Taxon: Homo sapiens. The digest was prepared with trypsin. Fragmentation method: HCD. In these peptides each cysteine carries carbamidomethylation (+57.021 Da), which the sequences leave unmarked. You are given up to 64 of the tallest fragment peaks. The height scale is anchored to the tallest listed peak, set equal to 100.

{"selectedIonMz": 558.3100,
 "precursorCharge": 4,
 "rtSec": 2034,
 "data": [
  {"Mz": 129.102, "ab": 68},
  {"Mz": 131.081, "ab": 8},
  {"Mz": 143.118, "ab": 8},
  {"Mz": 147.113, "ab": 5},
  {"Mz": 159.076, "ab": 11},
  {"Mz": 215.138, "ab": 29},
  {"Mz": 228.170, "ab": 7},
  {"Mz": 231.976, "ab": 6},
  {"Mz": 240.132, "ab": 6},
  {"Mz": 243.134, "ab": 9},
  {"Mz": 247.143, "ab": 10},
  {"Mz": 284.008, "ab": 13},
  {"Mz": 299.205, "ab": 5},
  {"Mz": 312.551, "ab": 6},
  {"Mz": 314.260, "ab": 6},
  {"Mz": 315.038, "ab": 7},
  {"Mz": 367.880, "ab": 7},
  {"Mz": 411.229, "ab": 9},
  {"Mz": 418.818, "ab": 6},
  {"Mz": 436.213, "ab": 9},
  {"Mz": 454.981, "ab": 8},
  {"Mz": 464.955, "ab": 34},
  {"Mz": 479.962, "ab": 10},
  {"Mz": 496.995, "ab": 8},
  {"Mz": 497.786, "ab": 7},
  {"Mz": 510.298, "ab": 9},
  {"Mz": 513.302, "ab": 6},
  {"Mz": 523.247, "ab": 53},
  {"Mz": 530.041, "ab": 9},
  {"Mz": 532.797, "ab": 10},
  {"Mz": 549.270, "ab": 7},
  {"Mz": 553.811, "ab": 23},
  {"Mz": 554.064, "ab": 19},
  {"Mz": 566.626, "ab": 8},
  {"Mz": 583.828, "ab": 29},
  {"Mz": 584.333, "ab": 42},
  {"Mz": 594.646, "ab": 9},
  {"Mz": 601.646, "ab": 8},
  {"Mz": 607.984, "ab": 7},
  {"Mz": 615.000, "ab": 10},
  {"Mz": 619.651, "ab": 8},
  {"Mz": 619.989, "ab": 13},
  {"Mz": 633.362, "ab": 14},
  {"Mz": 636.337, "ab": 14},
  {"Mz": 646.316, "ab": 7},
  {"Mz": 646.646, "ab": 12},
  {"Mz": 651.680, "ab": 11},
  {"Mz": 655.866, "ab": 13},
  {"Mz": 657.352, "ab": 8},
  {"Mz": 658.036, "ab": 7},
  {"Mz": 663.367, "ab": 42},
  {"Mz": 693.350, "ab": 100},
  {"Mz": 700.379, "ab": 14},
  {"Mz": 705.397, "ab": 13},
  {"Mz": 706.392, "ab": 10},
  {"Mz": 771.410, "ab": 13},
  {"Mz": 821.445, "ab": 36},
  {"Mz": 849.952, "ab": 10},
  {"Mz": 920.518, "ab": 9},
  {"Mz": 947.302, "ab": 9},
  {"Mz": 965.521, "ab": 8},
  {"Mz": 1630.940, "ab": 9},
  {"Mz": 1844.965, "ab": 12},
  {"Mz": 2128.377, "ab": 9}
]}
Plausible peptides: {"LEKQHSNKVFVVKGLSSSSR": 0.99}
Calculated mass: 2229.2230 Da | Precursor mass error: -5.4 ppm | Intensity explained: 56% | Backbone bonds with an ion: 11 of 19 | Organism: Homo sapiens | Stretches of unproven order: K3-H5, S6-K8, G14-L15, S17-R20
Explained peaks:
m/z 215.14: a2
m/z 228.17: internal KV
m/z 243.13: b2
m/z 247.14: internal VF
m/z 411.23: y8++
m/z 436.21: y4
m/z 510.30: y10++
m/z 513.30: b13+++
m/z 523.25: y5
m/z 530.04: y19++++
m/z 532.80: b9++
m/z 553.81: precursor-H2O++++
m/z 554.06: precursor-NH3++++
m/z 583.83: y11++
m/z 584.33: y11++ isotope
m/z 633.36: y12++
m/z 636.34: b5
m/z 655.87: b11++
m/z 663.37: y18+++
m/z 693.35: y7
m/z 705.40: b12++
m/z 706.39: y19+++
m/z 821.45: y8
m/z 920.52: y9
m/z 965.52: b8